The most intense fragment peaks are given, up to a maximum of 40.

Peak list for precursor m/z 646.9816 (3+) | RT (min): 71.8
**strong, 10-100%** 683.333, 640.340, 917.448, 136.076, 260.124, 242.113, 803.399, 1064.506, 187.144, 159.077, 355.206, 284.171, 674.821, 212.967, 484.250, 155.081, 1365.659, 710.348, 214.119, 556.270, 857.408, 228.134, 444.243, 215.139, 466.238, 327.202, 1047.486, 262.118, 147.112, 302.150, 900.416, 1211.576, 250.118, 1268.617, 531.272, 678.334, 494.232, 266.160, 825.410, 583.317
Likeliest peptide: TGTLSNPGFFNYGVEAHK
Confidence: confident, 99%
Other candidates: none found
PTMs: none
Molecular formula: C88H127N23O27
Precursor mass error: -2.2 ppm
Share of listed intensity explained: 86%
Bond coverage: 14 of 17
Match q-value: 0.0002
Observed mass: 1937.923 Da
Peptide ends: one end was not made by the enzyme
Peaks accounted for: 136.076 is immonium Y, 147.112 is y1, 155.081 is internal PG, 159.077 is b2, 187.144 is internal TL-CO, 215.139 is internal TL, 242.113 is b3-H2O, 260.124 is b3, 262.118 is internal FN, 266.160 is y2-H2O, 284.171 is y2, 302.150 is internal PGF, 355.206 is y3, 466.238 is y4-H2O, 484.250 is y4, 556.270 is b6-H2O, 583.317 is y5, 640.340 is y6, 674.821 is y12-NH3++, 683.333 is y12++, 710.348 is b8-H2O, 803.399 is y7, 857.408 is b9-H2O, 900.416 is y8-NH3, 917.448 is y8, 1047.486 is y9-NH3, 1064.506 is y9, 1211.576 is y10, 1268.617 is y11, 1365.659 is y12

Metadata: Sample from Bos taurus. Sample conditions: strain: German Holstein; material: kidney cortex and medulla; medium: total mixed ration, 15% crude protein. Digestion of the proteins employed trypsin. MS used: Q Exactive HF.